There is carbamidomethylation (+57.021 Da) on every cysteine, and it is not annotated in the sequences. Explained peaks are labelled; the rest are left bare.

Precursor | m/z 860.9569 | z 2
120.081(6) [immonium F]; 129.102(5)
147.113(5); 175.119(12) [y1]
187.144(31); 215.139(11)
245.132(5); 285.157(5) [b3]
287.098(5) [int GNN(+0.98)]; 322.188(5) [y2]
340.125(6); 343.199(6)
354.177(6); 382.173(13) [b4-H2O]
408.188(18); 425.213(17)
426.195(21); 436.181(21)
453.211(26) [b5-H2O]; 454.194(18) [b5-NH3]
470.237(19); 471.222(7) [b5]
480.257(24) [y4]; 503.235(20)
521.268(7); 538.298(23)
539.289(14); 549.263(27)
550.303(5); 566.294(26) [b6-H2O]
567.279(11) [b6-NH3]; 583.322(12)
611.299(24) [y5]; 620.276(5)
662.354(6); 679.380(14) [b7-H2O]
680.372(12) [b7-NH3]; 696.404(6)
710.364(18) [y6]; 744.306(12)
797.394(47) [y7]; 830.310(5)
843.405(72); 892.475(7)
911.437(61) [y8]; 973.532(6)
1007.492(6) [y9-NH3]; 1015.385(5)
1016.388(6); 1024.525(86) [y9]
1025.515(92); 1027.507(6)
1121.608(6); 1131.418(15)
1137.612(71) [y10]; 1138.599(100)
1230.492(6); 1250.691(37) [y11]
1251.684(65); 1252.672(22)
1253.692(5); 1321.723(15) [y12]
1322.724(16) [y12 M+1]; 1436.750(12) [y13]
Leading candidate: LGNN(+0.98)ALLLNSVMSAFR (prob. 90%)
Molecular formula: C75H125N21O23S; Precursor error: +0.8 ppm; Bond coverage: 12 of 15; Protein match: VPS35 endosomal protein-sorting factor-like (VPS35L, Q7Z3J2)

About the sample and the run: Taxonomy: Homo sapiens. Digestion: trypsin. Acquired with HCD fragmentation.